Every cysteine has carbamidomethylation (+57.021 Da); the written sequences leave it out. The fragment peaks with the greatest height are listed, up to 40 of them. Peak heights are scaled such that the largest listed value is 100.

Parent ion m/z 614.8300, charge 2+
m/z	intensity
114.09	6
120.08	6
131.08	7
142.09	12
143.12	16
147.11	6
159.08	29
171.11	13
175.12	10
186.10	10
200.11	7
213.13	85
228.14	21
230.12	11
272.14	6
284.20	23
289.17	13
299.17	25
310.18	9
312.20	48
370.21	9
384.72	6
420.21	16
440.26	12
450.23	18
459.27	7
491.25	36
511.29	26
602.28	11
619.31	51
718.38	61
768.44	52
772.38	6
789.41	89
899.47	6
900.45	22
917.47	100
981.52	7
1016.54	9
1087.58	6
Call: [+42.0106]-VAVQAVQAMNR (prob. 0.99)
Modifications: acetylation on the N-terminus
Theoretical neutral mass: 1227.6394 Da
Explained intensity: 81%
Bond coverage: 10 of 10
Measured neutral mass: 1227.645 Da
Fragment assignments:
mz,ion
114.09,a1
142.09,b1
143.12,int. AV-28
171.11,int. AV
175.12,y1
200.11,int. QA
213.13,b2
228.14,int. VQ
272.14,y2-17
284.20,a3
289.17,y2
299.17,int. AVQ
312.20,b3
370.21,int. AVQA
420.21,y3
440.26,b4
491.25,y4
511.29,b5
602.28,y5-17
619.31,y5
718.38,y6
772.38,y7-17
789.41,y7
900.45,y8-17
917.47,y8
1016.54,y9
1087.58,y10

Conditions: The sample was obtained from Homo sapiens. The peptides result from digestion with trypsin. Precursor fragmentation: HCD.